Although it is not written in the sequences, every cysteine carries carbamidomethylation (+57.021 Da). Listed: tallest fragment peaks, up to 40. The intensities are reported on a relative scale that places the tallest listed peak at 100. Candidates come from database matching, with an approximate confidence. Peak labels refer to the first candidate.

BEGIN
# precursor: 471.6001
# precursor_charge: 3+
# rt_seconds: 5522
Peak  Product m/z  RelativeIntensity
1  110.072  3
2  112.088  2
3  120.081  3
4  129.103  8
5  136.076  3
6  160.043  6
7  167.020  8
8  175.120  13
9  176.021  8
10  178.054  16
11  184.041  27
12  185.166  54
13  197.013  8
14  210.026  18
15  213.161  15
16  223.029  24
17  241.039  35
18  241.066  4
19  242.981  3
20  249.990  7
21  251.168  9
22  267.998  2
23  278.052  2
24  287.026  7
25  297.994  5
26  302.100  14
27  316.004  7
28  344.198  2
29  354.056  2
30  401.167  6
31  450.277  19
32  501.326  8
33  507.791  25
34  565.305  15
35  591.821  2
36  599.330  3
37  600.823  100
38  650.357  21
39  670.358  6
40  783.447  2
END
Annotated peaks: 175.120: y1 +R | 501.326: y4 +AVR | 251.168: y4++ | 344.198: y6++ +AD | 450.277: y8++ +VL | 507.791: y9++ +D | 565.305: y10++ +D | 600.823: y11++ +A | 650.357: y12++ +V | 213.161: b2 +LV | 599.330: y5-NH3 | 783.447: y7-NH3 | 591.821: y11-H2O++ | 185.166: a2 | 302.100: int. ADD | 401.167: int. VADD | 112.088: Imm-R-NH3
Leading candidate: LVADDVLADAVRR [0.99]
Modified residues: none | Elemental formula: C60H105N19O20 | Cleavages seen: 8 of 12 | Observed mass: 1411.778 Da

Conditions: The peptides result from digestion with trypsin. These spectra were measured on Q Exactive.